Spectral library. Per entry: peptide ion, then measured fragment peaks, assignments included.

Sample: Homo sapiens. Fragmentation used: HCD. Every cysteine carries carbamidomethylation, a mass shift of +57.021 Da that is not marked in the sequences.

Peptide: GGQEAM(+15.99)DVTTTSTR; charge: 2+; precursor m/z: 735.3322
151.146 7
175.120 34 y1
241.470 10
243.110 22 b3
255.825 7
258.110 9 internal-QE
308.172 10
323.720 8
363.199 18 y3
372.153 36 b4
464.249 20 y4
560.298 20
565.297 37 y5
579.271 12
592.294 40
600.279 16
603.285 18
604.273 10
611.264 15
612.260 11
614.787 11
620.803 18
628.344 40
666.346 100 y6
688.221 11 b7-17
703.335 13 prec-64^2
765.416 36 y7
880.436 67 y8
963.479 36 y9-64
978.411 13
1027.467 61 y9
1034.514 36 y10-64
1097.593 13
1098.511 67 y10
1161.595 34
1293.245 12
P(correct): 99%